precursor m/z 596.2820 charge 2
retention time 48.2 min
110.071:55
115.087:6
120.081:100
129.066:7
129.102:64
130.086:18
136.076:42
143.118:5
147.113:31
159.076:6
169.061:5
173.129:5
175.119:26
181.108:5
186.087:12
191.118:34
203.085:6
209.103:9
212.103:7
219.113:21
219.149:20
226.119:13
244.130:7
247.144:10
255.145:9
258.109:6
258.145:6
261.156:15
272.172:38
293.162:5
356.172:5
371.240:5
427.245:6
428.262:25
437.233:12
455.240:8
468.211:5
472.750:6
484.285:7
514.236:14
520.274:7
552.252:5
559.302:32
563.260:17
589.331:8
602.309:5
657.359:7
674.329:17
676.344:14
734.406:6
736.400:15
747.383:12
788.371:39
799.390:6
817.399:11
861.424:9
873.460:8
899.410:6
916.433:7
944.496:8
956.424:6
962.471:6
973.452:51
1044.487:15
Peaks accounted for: 175.119 is y1; 272.172 is y2; 371.240 is y3; 428.262 is y4; 559.302 is y5; 674.329 is y6; 788.371 is y7; 916.433 is y8; 973.452 is y9; 1044.487 is y10; 219.113 is b2; 255.145 is y2-NH3; 899.410 is y8-NH3; 956.424 is y9-NH3; 514.236 is y10-NH3++; 191.118 is a2; 129.066 is internal-AG; 186.087 is internal-GQ; 120.081 is F immonium
Best match: FAGQNDMGVPR (prob. 0.99)
Theoretical neutral mass: 1190.5502 Da
Intensity explained: 46%
Backbone bonds with an ion: 10 of 10
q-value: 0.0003
Precursor neutral mass: 1190.549 Da
Residues whose order the peaks leave open: none

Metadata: The enzyme used for digestion was trypsin. These are HCD spectra acquired on Orbitrap Exploris 480.